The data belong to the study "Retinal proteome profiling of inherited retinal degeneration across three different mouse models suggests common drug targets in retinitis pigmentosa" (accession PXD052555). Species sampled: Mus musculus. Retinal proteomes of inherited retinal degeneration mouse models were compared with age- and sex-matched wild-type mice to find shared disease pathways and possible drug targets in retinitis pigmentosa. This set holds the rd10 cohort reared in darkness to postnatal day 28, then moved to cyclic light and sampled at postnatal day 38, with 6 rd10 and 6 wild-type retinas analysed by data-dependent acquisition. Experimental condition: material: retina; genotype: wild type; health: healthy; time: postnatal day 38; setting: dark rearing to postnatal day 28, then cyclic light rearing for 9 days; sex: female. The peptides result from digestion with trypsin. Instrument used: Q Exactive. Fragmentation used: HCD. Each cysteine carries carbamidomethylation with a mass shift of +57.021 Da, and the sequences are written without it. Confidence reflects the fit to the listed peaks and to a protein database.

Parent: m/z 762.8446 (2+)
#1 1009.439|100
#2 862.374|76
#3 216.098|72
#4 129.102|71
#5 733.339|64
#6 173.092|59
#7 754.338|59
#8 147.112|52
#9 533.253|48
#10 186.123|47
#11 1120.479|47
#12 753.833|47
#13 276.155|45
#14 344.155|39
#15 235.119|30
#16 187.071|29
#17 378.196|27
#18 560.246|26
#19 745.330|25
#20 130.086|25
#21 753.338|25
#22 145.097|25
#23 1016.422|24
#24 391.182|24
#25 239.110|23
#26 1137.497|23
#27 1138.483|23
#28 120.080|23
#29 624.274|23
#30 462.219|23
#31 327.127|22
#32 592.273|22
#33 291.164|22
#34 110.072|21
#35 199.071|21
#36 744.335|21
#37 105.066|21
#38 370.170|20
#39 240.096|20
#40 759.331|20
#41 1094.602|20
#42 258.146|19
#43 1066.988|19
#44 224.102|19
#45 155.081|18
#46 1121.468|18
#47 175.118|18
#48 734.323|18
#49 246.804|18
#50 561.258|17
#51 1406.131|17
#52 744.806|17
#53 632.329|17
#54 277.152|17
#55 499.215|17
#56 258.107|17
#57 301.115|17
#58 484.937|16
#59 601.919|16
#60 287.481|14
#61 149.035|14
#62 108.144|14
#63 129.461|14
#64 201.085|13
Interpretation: ATSQQFEAEAADEK (0.99)
Modifications: none
Formula: C63H97N17O27
Calculated monoisotopic mass: 1523.6740 Da
Precursor mass error: +0.4 ppm
Cleavages seen: 10 of 13
Protein match: Tetratricopeptide repeat protein 33 (Ttc33, Q9D6K7)
Position in protein: 17-30
Organism: Mus musculus
Observed mass: 1523.675 Da
Residues whose order the peaks leave open: A1-T2, S3-Q4, A8-E9
Assignments:
ion	m/z
y9+	1009.44
y8+	862.37
int. SQ	216.10
y1-H2O+	129.10
y7+	733.34
b2+	173.09
precursor-NH3++	754.34
y1+	147.11
y5+	533.25
y10-NH3+	1120.48
precursor-H2O++	753.83
y2+	276.16
int. SQQ	344.16
int. AD	187.07
y10-H2O++	560.25
y1-NH3+	130.09
a2+	145.10
y3+	391.18
y10+	1137.50
F immonium	120.08
y11-H2O++	624.27
y4+	462.22
b4-H2O+	370.17
y2-H2O+	258.15
b2-H2O+	155.08
b5-NH3+	499.22
int. AAD	258.11
int. EA	201.09